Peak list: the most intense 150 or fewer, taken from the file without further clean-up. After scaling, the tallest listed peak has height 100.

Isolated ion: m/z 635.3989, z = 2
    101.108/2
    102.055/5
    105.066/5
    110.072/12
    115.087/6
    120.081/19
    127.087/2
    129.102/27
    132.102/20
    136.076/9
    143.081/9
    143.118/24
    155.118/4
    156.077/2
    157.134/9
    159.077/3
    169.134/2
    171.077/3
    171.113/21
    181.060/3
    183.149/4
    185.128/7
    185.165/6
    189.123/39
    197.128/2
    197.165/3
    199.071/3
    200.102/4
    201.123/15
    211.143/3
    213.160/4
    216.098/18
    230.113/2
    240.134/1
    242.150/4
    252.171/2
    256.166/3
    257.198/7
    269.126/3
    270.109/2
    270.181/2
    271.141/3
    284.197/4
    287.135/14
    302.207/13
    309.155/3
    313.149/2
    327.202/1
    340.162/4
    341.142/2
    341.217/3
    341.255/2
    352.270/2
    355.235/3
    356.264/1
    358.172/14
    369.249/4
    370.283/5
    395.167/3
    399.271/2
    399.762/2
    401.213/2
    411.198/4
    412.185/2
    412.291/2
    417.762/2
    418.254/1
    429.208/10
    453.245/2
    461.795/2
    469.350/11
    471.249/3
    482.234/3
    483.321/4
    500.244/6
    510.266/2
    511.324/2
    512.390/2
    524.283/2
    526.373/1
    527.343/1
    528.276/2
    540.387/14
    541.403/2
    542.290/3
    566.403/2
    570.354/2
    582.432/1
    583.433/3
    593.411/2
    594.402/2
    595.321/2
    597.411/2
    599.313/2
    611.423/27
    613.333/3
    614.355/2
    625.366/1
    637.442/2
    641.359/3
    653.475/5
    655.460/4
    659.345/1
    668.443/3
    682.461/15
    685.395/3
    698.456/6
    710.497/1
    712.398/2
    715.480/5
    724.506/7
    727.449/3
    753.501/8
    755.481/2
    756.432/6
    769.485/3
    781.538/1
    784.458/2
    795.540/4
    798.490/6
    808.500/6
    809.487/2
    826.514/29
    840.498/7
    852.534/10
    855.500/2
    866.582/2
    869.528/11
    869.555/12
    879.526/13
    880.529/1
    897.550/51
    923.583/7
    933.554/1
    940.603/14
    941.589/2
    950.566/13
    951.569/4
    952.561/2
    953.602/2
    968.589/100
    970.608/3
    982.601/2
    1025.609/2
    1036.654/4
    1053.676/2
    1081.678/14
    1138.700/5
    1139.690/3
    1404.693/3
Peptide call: KKLVAASQAALGL
Est. probability: 0.99
Mods: none
Molecular formula: C57H104N16O16
Monoisotopic mass: 1268.7816 Da
Precursor error: +1.3 ppm
Backbone bonds with an ion: 11 of 12
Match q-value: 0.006
Protein's organism: Homo sapiens
Fragment matches: 101.108 a1+, 115.087 internal AA-CO, 132.102 y1+, 143.081 internal AA, 157.134 internal AL-CO, 159.077 internal AS, 171.113 y2-H2O+, 185.128 internal AL, 185.165 internal LV-CO, 189.123 y2+, 200.102 internal QA, 213.160 internal LV, 216.098 internal SQ, 230.113 internal AAS, 242.150 internal VAA, 256.166 internal AAL, 257.198 b2+, 269.126 internal ASQ-H2O, 271.141 internal QAA, 284.197 y3-H2O+, 287.135 internal ASQ, 302.207 y3+, 341.217 b7-NH3++, 341.255 internal KLV, 352.270 b3-H2O+, 355.235 y4-H2O+, 358.172 internal AASQ, 370.283 b3+, 412.291 internal KLVA, 469.350 b4+, 512.390 a5+, 540.387 b5+, 583.433 a6+, 593.411 b6-H2O+, 594.402 b6-NH3+, 611.423 b6+, 641.359 y7-H2O+, 698.456 b7+, 712.398 y8-H2O+, 808.500 b8-H2O+, 809.487 b8-NH3+, 826.514 b8+, 869.555 a9+, 897.550 b9+, 968.589 b10+, 1053.676 a11+, 1081.678 b11+, 1138.700 b12+

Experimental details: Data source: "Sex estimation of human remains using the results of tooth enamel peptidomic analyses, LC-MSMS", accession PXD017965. Sample: Homo sapiens. Conditions of this sample: material: tooth enamel (archaeological remains). Prep note: protease digestion skipped. Instrument of acquisition: Q Exactive.